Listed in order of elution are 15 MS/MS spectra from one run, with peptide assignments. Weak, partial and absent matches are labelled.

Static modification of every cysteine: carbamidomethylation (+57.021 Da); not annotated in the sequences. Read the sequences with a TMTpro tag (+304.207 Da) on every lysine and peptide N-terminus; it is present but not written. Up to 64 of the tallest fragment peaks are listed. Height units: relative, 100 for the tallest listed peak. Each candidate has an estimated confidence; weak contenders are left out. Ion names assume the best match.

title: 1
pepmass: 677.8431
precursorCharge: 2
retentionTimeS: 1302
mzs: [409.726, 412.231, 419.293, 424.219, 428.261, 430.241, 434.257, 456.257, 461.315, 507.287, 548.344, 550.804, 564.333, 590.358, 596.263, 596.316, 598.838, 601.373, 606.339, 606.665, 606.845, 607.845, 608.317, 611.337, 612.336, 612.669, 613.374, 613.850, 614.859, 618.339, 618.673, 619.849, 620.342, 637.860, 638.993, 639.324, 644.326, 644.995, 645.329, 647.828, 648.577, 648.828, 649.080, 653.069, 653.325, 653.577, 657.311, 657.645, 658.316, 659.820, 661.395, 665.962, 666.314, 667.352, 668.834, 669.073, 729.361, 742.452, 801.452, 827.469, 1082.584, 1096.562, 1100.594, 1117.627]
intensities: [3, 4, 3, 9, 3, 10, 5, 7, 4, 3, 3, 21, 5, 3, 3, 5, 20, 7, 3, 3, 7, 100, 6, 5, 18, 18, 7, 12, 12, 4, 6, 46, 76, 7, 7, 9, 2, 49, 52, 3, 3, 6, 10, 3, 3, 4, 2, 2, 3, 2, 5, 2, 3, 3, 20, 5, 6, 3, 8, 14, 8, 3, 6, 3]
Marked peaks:
412.23: y4-H2O
430.24: y4
434.26: b1
590.36: b2
596.32: y6-H3PO4
661.40: b3
667.35: y7-H3PO4
668.83: precursor-H2O 2+
827.47: b5-H3PO4
1082.58: b8-H3PO4
Top candidate: ERAPS[+79.9663]PASR
Est. probability: 80%
Other contenders: ERAPSPAS[+79.9663]R (5%)
These differ only in where the modification sits.

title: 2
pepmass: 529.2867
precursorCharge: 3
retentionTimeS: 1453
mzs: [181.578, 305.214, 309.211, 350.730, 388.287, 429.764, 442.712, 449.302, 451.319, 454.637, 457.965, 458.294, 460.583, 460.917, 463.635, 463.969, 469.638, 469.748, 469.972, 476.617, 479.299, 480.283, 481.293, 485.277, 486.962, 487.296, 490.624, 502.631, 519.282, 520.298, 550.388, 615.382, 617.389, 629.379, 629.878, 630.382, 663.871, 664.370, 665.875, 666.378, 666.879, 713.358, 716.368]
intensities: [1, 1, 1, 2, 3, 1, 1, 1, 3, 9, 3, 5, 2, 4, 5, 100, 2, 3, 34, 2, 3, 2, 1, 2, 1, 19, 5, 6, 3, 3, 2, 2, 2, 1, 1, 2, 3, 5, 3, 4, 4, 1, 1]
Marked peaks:
305.21: intact tag
309.21: b2 2+
350.73: b3-H3PO4 2+
451.32: y1
469.75: b5-H3PO4 2+
519.28: b6-H3PO4 2+
550.39: y2
Top candidate: RRT[+79.9663]AS[+79.9663]VK
Est. probability: 80%
Other contenders: none in contention

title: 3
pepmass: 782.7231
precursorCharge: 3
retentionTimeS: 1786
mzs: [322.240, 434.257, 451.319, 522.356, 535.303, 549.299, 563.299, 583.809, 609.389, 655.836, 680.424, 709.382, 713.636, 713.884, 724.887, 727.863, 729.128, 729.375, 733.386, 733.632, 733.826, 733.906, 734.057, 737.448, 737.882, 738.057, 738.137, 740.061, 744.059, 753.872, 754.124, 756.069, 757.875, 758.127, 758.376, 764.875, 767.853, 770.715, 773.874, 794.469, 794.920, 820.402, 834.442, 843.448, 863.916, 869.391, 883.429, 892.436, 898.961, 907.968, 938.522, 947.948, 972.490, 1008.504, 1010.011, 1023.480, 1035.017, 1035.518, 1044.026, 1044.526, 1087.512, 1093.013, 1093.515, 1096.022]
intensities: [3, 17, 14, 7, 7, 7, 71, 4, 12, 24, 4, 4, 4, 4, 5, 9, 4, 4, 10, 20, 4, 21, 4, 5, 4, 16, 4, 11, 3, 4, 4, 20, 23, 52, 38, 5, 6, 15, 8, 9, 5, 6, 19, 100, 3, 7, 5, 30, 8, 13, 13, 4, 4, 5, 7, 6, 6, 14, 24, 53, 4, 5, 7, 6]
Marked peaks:
434.26: b1
451.32: y1
522.36: y2
535.30: a2
549.30: b7 2+
563.30: b2
583.81: b8-H3PO4 2+
609.39: y3
655.84: b10-H3PO4 2+
680.42: y4
727.86: b12-H3PO4 2+
737.45: y5
767.85: b12-H2O 2+
794.47: y6
794.92: y15-H3PO4 2+
820.40: b15-H3PO4 2+
843.45: y16-H3PO4 2+
863.92: b16-H3PO4 2+
869.39: b15 2+
883.43: y16-H2O 2+
892.44: y16 2+
907.97: y17-H3PO4 2+
938.52: y8
947.95: y17-H2O 2+
Top candidate: EEPPPSRS[+79.9663]GSGSGGASAK
Est. probability: 55%
Other contenders: EEPPPSRSGS[+79.9663]GSGGASAK (35%); EEPPPS[+79.9663]RSGSGSGGASAK (5%)
These differ only in where the modification sits.

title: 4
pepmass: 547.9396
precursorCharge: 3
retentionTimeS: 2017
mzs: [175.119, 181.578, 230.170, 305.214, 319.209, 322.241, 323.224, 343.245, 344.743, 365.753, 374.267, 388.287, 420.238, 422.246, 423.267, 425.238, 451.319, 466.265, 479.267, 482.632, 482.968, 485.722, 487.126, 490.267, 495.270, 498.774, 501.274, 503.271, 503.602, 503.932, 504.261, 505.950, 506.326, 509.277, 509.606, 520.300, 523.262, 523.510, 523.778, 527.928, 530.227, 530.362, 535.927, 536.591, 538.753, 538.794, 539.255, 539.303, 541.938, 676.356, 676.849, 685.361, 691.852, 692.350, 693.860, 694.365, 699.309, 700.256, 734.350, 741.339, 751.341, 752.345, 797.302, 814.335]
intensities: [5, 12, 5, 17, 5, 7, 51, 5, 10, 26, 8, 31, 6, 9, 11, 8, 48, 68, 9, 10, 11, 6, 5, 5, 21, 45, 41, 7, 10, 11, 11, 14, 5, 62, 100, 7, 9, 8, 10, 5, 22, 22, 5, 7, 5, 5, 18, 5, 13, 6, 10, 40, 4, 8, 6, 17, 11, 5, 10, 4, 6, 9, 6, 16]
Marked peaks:
175.12: y1
305.21: intact tag
365.75: b3 2+
423.27: b4 2+
485.72: y7-H3PO4 2+
541.94: precursor-H2O 3+
685.36: b8-H3PO4 2+
699.31: y5-H3PO4
734.35: b8 2+
814.34: y6-H3PO4
Top candidate: LRRDYS[+79.9663]YER
Est. probability: 90%
Other contenders: none in contention
Modified residues: phosphorylation on S6 | Theoretical neutral mass: 1640.7997 Da | Intensity explained: 15% | Backbone bonds with an ion: 3 of 8

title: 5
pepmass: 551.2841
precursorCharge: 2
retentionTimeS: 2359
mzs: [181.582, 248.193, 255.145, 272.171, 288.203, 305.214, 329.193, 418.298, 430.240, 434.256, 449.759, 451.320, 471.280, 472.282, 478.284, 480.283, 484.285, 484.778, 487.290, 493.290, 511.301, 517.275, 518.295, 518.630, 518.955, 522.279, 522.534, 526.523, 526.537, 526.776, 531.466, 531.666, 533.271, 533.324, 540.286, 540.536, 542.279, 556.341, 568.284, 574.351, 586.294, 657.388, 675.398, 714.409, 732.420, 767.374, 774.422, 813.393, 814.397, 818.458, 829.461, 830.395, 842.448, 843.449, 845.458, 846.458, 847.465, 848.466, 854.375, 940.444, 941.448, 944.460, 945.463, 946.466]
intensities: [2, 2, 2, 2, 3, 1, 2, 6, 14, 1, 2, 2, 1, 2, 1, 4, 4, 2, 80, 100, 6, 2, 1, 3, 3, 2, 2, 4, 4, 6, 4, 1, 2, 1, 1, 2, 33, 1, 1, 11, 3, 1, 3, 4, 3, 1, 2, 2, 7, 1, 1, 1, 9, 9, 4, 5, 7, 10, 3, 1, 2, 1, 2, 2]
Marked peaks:
255.15: y2-NH3
272.17: y2
305.21: intact tag
329.19: y3
418.30: b1
430.24: y4
517.28: y5
542.28: precursor-H2O 2+
574.35: b3-H3PO4
586.29: y6-H3PO4
675.40: b4-H3PO4
732.42: b5-H3PO4
830.40: b5
Top candidate: LS[+79.9663]STGPR
Est. probability: 60%
Other contenders: LSS[+79.9663]TGPR (40%)
These differ only in where the modification sits.

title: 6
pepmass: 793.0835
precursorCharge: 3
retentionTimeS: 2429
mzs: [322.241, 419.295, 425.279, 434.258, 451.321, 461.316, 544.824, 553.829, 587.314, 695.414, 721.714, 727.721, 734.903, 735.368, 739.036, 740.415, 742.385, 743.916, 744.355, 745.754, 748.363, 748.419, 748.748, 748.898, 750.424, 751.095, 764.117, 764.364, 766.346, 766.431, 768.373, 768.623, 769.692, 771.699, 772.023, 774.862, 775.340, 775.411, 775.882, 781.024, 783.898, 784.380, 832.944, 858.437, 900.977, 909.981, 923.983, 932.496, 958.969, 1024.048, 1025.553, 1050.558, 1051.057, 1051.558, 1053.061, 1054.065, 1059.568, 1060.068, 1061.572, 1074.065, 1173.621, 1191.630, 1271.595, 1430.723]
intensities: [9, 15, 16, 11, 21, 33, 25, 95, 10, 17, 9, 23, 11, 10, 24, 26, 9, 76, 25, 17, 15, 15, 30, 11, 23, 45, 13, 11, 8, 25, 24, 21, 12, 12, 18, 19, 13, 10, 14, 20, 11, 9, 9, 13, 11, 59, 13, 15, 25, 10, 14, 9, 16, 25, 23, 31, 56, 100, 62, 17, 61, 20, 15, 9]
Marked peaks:
425.28: y4 2+
451.32: y1
461.32: b1
544.82: y6-H2O 2+
553.83: y6 2+
587.31: b9-H3PO4 2+
748.90: y10 2+
832.94: y12-H3PO4 2+
858.44: b13-H3PO4 2+
909.98: y14-H3PO4 2+
958.97: y14 2+
1173.62: b9-H3PO4
1271.60: b9
1430.72: b11-H3PO4
Top candidate: RPGS[+79.9663]VSSTDQERELK
Est. probability: 80%
Other contenders: RPGSVS[+79.9663]STDQERELK (5%); RPGSVSS[+79.9663]TDQERELK (5%)
These differ only in where the modification sits.

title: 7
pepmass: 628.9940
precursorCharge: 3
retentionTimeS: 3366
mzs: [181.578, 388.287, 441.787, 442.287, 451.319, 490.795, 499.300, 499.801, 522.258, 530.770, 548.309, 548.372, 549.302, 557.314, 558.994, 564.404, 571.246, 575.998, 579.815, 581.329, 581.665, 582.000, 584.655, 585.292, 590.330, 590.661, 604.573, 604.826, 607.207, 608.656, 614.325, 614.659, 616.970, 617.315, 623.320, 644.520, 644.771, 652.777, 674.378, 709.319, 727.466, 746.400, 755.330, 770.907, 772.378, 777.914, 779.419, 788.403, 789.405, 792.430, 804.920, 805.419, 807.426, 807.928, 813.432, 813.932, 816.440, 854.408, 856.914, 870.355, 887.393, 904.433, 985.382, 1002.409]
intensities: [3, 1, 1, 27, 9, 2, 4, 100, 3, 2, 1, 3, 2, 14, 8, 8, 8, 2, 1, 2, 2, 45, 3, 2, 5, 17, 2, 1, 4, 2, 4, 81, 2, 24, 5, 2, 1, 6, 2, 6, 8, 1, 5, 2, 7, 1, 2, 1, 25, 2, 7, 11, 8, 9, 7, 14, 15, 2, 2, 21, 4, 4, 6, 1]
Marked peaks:
442.29: y4 2+
451.32: y1
530.77: b7-H3PO4 2+
564.40: y2
571.25: b7-NH3 2+
623.32: precursor-NH3 3+
652.78: b8-NH3 2+
709.32: b9-NH3 2+
727.47: y3
904.43: b6-H3PO4
985.38: b6-NH3
1002.41: b6
Top candidate: DDS[+79.9663]AQTRYIK
Est. probability: 30%
Other contenders: DDSAQT[+79.9663]RYIK (10%)
These differ only in where the modification sits.

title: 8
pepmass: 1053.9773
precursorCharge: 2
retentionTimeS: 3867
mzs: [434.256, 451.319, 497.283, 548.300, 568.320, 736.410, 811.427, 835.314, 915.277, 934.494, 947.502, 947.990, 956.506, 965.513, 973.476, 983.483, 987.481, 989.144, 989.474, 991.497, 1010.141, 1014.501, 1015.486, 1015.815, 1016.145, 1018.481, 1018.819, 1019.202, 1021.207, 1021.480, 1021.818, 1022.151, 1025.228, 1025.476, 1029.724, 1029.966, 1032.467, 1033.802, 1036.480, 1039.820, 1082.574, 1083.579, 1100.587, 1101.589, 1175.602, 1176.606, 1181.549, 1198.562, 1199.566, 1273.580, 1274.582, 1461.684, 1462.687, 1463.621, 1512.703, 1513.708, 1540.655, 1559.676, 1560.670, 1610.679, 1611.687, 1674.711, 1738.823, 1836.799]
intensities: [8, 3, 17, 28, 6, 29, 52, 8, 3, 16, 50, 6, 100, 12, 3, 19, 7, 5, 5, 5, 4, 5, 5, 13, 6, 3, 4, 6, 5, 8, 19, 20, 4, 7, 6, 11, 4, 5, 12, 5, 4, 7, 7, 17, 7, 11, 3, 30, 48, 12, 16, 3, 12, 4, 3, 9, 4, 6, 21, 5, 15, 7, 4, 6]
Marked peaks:
434.26: b1
497.28: y4
548.30: b2
568.32: y5
736.41: y7
811.43: b5-H3PO4
1100.59: y11-H3PO4
1198.56: y11
1273.58: b9-H3PO4
1274.58: b9-H3PO4 isotope
1461.68: y14-H3PO4
1512.70: b12-H3PO4
1559.68: y14
1610.68: b12
Top candidate: ENPPS[+79.9663]PPTS[+79.9663]PAAPQPR
Est. probability: 85%
Other contenders: none in contention
Modified residues: phosphorylation on S5 and phosphorylation on S9 | Theoretical neutral mass: 2105.9509 Da | Intensity explained: 28% | Backbone bonds with an ion: 6 of 15

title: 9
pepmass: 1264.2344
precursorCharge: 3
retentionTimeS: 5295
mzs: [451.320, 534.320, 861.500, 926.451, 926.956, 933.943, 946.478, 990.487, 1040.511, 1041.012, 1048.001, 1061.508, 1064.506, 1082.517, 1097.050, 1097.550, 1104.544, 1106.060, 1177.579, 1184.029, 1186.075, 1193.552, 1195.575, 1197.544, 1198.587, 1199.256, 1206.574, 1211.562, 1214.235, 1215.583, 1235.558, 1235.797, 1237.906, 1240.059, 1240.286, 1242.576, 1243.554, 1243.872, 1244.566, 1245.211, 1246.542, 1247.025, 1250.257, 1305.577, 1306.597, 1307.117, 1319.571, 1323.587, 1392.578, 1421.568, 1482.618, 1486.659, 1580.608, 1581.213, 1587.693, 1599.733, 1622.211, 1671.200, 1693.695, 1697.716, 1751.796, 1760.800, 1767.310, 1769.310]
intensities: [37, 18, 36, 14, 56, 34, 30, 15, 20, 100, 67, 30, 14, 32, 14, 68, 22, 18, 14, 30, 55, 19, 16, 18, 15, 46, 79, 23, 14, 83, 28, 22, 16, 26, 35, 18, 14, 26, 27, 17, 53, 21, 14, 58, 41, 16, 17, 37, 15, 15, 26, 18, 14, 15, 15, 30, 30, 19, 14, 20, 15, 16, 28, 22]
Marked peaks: no ion series assigned
Top candidate: unknown

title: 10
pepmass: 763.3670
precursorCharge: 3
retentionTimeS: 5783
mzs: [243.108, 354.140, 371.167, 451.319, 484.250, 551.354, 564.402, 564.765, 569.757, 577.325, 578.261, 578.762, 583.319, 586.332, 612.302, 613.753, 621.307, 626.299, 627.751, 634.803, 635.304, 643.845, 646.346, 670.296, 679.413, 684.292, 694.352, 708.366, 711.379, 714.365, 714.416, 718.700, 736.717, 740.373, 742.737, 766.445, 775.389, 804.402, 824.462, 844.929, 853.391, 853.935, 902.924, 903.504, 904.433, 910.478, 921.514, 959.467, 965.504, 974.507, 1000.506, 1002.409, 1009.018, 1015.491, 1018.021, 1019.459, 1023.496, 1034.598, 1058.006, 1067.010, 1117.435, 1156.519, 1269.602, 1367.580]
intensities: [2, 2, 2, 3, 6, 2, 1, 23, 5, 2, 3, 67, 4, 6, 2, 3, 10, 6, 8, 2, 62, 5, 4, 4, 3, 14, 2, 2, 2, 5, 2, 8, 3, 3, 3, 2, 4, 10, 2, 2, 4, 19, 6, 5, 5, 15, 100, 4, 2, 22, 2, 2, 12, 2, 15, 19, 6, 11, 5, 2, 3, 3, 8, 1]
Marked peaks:
243.11: y2
354.14: y3-NH3
371.17: y3
484.25: y4
551.35: int PLQVL
577.33: b3
578.76: b8-H3PO4 2+
583.32: y5
586.33: y10 2+
627.75: b8 2+
635.30: b9-H3PO4 2+
643.85: y11 2+
646.35: b4-H3PO4
679.41: int PLQVLQ
684.29: b9 2+
694.35: y6-NH3
708.37: y12 2+
711.38: y6
740.37: b11-H3PO4 2+
775.39: b5-H3PO4
804.40: b12-H3PO4 2+
824.46: y7
853.39: b12 2+
853.94: b13-H3PO4 2+
902.92: b13 2+
903.50: y8-H2O
904.43: b6-H3PO4
910.48: b14-H3PO4 2+
921.51: y8
959.47: b14 2+
974.51: b15-H3PO4 2+
1002.41: b6
1018.02: b16-H3PO4 2+
1019.46: b7-H3PO4
1023.50: b15 2+
1034.60: y9
1058.01: b16-H2O 2+
1067.01: b16 2+
1117.44: b7
1156.52: b8-H3PO4
1269.60: b9-H3PO4
1367.58: b9
Top candidate: NSAS[+79.9663]EEDHLPLQVLQSH
Est. probability: 95%
Other contenders: none in contention
Modified residues: phosphorylation on S4 | Theoretical neutral mass: 2287.0806 Da | Intensity explained: 82% | Backbone bonds with an ion: 13 of 16

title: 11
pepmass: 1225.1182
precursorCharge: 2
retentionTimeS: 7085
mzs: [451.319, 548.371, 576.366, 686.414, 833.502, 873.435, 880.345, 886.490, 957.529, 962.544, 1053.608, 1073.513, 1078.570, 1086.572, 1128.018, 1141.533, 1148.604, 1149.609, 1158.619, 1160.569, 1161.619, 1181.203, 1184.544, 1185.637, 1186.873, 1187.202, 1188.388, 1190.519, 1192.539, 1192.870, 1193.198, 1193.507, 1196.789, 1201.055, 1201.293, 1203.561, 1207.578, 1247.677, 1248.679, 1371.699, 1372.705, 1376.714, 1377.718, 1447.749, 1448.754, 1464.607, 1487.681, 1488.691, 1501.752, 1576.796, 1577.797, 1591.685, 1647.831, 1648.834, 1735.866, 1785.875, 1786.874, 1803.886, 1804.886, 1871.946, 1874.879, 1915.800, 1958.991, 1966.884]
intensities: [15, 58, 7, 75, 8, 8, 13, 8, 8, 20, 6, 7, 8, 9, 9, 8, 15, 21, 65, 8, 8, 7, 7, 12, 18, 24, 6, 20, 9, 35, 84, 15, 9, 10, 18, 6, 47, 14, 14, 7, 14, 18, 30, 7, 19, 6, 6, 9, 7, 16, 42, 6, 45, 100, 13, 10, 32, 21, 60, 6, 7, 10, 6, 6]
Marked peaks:
451.32: y1
548.37: y2
576.37: b3
833.50: b6
873.44: y5
962.54: b7
1073.51: y7
1148.60: b9
1184.54: y8-H2O
1247.68: b10
1248.68: b10 isotope
1376.71: b11
1377.72: b11 isotope
1447.75: b12
1487.68: y11
1488.69: y11 isotope
1576.80: b13
1647.83: b14
1803.89: b16-H3PO4
Top candidate: ASLGSLEGEVEAEASS[+79.9663]PK
Est. probability: 95%
Other contenders: none in contention
Modified residues: phosphorylation on S16 | Theoretical neutral mass: 2448.2282 Da | Intensity explained: 26% | Backbone bonds with an ion: 11 of 17

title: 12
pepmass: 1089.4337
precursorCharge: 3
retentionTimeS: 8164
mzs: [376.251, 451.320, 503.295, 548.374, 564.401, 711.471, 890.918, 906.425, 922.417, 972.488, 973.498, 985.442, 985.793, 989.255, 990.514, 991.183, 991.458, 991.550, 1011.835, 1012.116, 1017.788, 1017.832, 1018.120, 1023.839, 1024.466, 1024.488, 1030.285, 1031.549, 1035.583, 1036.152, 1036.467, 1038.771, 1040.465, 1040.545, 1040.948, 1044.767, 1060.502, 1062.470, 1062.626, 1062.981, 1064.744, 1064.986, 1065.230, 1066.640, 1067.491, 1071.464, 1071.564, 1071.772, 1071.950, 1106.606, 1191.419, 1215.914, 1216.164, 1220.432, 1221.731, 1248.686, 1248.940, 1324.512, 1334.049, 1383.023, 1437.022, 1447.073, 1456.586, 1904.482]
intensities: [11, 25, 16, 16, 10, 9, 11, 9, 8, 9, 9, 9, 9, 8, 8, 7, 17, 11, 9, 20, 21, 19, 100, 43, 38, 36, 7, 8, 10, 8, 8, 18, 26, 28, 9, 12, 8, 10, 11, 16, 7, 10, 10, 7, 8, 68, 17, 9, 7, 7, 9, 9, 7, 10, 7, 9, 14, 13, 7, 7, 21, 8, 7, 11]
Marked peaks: no ion series assigned
Top candidate: unidentified

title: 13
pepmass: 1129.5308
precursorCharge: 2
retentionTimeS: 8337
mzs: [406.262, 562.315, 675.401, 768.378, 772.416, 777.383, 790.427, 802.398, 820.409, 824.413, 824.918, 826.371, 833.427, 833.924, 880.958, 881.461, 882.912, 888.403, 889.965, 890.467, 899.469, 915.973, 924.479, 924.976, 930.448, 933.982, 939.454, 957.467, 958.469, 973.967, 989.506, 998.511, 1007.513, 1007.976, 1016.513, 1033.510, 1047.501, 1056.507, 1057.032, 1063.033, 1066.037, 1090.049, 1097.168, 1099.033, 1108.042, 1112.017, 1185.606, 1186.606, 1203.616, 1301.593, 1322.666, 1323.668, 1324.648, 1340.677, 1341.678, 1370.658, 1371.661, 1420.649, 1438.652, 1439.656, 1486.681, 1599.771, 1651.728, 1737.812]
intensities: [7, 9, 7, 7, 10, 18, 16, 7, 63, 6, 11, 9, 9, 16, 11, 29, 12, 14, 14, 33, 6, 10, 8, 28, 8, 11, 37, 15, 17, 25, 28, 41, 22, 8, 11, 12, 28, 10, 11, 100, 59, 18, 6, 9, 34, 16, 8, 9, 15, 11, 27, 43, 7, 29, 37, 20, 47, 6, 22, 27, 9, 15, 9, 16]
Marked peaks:
406.26: b1
562.32: b3-H3PO4
675.40: b4-H3PO4
790.43: b5-H3PO4
802.40: y7-H2O
820.41: y7
833.43: b13-H3PO4 2+
833.92: b13-H3PO4 2+ isotope
888.40: b5
889.97: b14-H3PO4 2+
930.45: b14-NH3 2+
939.45: y8-H2O
957.47: y8
958.47: y8 isotope
1033.51: b7-H3PO4
1047.50: b16-NH3 2+
1203.62: b9-H3PO4
1301.59: b9
1340.68: b10-H3PO4
1341.68: b10-H3PO4 isotope
1370.66: y12
1420.65: b10-H2O
1438.65: b10
1439.66: b10 isotope
Top candidate: TSS[+79.9663]LDNEGLHPDLLSFE
Est. probability: 55%
Other contenders: TS[+79.9663]SLDNEGLHPDLLSFE (45%)
These differ only in where the modification sits.

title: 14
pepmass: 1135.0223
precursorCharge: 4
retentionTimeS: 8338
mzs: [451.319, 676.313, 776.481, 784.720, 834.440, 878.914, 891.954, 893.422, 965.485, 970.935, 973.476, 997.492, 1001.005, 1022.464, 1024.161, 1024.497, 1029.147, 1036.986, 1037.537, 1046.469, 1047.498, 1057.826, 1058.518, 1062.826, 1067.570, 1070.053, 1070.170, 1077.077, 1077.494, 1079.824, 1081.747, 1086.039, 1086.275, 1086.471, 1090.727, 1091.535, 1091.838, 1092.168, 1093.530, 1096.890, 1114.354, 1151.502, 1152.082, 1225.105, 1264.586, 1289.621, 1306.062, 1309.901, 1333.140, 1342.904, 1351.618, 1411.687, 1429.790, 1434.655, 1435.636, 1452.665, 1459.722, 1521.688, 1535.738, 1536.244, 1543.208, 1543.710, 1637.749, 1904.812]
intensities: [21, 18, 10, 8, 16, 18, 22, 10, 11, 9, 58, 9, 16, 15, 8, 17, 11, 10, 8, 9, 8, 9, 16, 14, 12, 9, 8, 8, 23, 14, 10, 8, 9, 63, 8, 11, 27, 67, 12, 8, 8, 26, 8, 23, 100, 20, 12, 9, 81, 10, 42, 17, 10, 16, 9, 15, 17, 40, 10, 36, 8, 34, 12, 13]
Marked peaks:
451.32: y1
834.44: y11 2+
891.95: y12 2+
893.42: b5
965.49: y13 2+
973.48: y23 3+
1001.01: y14 2+
1022.46: b6
1029.15: y24 3+
1058.52: y15 2+
1062.83: y25 3+
1091.84: y26 3+
1092.17: y26 3+ isotope
1093.53: y16-NH3 2+
1151.50: b7
1225.11: y18 2+
1264.59: b8
1289.62: y19 2+
1333.14: y20 2+
1351.62: b9
1434.66: b10-H2O
1435.64: b10-NH3
1452.67: b10
1459.72: y23 2+
1521.69: b11-H3PO4
1543.21: y24 2+
Top candidate: SQEDEEEISTS[+79.9663]PGVSEFVSDAFDTCSLNQEDLRK
Est. probability: 85%
Other contenders: none in contention
Modified residues: phosphorylation on S11 | Theoretical neutral mass: 4536.0660 Da | Intensity explained: 58% | Backbone bonds with an ion: 16 of 33

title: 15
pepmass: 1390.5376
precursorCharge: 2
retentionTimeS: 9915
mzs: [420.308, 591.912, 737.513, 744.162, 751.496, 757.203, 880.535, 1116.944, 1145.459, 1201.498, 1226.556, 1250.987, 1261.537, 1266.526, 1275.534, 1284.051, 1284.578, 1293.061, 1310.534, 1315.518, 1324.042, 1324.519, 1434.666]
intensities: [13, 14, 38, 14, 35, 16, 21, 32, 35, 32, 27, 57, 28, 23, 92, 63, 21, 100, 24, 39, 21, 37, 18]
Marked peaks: no ion series assigned
Top candidate: no reliable match

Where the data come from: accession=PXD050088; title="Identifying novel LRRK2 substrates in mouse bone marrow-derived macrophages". This one is from Mus musculus. Cells lysed in urea buffer, reduced, alkylated, digested with LysC and trypsin, TMTpro 16-plex labelled and pooled. Phosphopeptides enriched by sequential metal oxide affinity chromatography (SMOAC), basic reversed-phase fractionated, analysed on an Orbitrap Eclipse with HCD MS2 or SPS MS3. Digested with trypsin. The instrument was Orbitrap Eclipse, and the fragmentation method was CID.